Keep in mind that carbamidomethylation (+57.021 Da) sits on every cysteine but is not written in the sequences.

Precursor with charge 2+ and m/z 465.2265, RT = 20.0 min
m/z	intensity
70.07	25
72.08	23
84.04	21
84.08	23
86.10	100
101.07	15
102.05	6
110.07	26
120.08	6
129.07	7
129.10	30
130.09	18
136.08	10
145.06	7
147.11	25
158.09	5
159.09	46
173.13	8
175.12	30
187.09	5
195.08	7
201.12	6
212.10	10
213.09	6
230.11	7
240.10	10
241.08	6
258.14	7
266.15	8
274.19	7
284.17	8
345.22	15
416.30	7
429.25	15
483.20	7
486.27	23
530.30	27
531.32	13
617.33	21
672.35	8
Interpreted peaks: 147.11: y(1) +K, 429.25: y(4) +PGQ, 486.27: y(5) +G, 672.35: y(6) +W, 129.10: y(1)-H2O, 130.09: y(1)-NH3, 258.14: y(2)-NH3, 240.10: b(2)-H2O, 241.08: b(2)-NH3, 483.20: b(4)-H2O, 101.07: a(1), 230.11: a(2), 212.10: internal GPG, 70.07: imm P, 84.04: imm E-H2O, 84.08: imm K-NH3, 102.05: imm E, 159.09: imm W
Interpretation: QEWGPGQK
Probability correct: 0.99
Modifications: none | Calculated monoisotopic mass: 928.4403 Da | Precursor error: -2.0 ppm | Intensity explained: 46% | Bond coverage: 4 of 7 | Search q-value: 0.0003 | Source protein: RNA polymerase-associated protein CTR9 homolog (CTR9, Q6PD62) | Protein positions: 579-586 | Species: Homo sapiens | Measured neutral mass: 928.438 Da

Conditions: The study covers Caenorhabditis elegans and Homo sapiens. The digest was prepared with trypsin. Mass spectrometer Q Exactive HF, fragmentation HCD.